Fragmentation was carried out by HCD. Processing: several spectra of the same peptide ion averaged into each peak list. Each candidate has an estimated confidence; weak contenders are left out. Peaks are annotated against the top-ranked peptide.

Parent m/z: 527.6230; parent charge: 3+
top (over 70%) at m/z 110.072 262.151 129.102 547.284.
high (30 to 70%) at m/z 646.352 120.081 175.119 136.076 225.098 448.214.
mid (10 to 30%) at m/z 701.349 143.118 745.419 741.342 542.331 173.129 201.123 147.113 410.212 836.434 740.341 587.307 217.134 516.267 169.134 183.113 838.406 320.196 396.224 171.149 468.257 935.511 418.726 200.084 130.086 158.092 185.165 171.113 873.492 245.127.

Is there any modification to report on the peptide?
Yes, record oxidation on R2.

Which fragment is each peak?
175.12 y1 +R, 262.15 y2 +S, 448.21 y4 +AD, 547.28 y5 +V, 646.35 y6 +V, 745.42 y7 +V, 836.43 b6, 418.73 b6^2+, 935.51 b7 +V, 468.26 b7^2+, 158.09 y1-NH3, 245.13 y2-NH3, 410.21 b6-NH3^2+, 143.12 int VA-CO, 171.11 int VA, 120.08 immonium F, 136.08 immonium Y

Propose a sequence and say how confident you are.
KR(+15.99)PFYQVVVADSR
Assignment confidence: 0.99

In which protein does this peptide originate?
Small ribosomal subunit protein bS16 (rpsP, P0A7T3), residues 13 to 25.

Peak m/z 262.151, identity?
Peak at m/z 262.151, assigned y2: the last 2 residues (SR), charge 1+.